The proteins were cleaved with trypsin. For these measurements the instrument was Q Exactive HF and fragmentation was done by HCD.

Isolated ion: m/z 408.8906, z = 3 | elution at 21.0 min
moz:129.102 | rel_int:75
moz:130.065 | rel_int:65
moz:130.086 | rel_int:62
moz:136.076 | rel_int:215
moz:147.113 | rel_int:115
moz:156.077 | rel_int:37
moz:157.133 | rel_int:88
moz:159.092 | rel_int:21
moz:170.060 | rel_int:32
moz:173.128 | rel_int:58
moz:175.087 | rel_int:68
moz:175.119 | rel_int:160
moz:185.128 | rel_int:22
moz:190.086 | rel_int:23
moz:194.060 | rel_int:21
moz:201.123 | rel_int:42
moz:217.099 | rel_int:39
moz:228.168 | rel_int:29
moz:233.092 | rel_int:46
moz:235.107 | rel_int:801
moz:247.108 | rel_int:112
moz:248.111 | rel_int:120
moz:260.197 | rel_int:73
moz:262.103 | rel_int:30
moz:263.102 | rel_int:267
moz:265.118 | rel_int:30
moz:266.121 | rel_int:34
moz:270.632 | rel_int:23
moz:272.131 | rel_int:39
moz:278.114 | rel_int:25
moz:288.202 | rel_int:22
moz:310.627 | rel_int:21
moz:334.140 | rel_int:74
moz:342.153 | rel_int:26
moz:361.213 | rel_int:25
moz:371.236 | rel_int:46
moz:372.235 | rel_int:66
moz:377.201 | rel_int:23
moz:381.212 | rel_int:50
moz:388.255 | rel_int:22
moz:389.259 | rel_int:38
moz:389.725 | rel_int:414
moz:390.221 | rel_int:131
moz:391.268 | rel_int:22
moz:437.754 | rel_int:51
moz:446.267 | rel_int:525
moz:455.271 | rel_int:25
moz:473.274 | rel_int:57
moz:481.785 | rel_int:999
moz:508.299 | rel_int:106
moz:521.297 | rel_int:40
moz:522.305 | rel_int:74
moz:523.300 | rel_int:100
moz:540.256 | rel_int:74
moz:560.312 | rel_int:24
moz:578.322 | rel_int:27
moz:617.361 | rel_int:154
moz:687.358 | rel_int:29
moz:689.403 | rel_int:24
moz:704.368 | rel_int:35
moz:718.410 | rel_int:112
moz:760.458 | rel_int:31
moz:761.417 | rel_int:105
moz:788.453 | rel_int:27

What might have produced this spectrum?
DFALGGRPHVR
Match confidence: very strong
Alternative assignments: none found

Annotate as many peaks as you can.
y9(2+) = 481.785, a2 = 235.107, y8(2+) = 446.267, y7(2+) = 389.725, b2 = 263.102, y1 = 175.119, y4 = 508.299, y7-17 = 761.417, int AL-28 = 157.133, b3 = 334.140, y9-17(2+) = 473.274, y8-17(2+) = 437.754, y7-17(2+) = 381.212, y6(2+) = 361.213, int AL = 185.128

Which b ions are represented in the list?
b2 and b3.